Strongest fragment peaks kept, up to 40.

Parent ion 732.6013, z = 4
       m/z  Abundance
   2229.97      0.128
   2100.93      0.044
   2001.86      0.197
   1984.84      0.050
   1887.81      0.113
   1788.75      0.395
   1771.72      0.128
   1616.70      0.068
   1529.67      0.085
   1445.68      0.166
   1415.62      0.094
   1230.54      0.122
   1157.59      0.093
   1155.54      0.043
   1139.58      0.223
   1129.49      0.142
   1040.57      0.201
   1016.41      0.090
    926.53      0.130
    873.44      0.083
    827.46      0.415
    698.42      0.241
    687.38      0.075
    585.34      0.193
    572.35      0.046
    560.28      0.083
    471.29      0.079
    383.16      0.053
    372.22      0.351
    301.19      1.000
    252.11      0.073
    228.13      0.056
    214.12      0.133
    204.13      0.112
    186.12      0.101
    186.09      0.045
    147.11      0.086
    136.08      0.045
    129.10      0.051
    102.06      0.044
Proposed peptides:
- NHKEEM(diox)SQLTGQNSGDVNVEINVAPGK (0.85)
Modified residues: dioxidation on M6
Precursor mass error: +1.2 ppm
Bonds covered: 18 of 26
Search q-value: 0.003
Neutral mass: 2926.376 Da
Peak assignments: 147.11 -> y1 | 204.13 -> y2 | 301.19 -> y3 | 372.22 -> y4 | 471.29 -> y5 | 585.34 -> y6 | 698.42 -> y7 | 827.46 -> y8 | 926.53 -> y9 | 1040.57 -> y10 | 252.11 -> b2 | 1016.41 -> b8 | 1129.49 -> b9 | 1230.54 -> b10 | 1415.62 -> b12 | 1529.67 -> b13 | 1616.70 -> b14 | 1788.75 -> b16 | 1887.81 -> b17 | 2001.86 -> b18 | 2100.93 -> b19 | 2229.97 -> b20 | 129.10 -> y1-H2O | 186.12 -> y2-H2O | 1771.72 -> b16-NH3 | 1984.84 -> b18-NH3 | 186.09 -> int GQ | 214.12 -> int VN | 228.13 -> int IN | 102.06 -> imm E

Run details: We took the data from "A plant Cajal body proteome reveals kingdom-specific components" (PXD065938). Derived from Nicotiana benthamiana. Sample details: material: leaf; extract: streptavidin-enriched biotinylated proteins; treatment: biotin labelling; method: Q Exactive HF, top7; pooled peak list. Digestion: trypsin. Processing: isotope clusters collapsed and converted to charge 1; other peaks left as measured.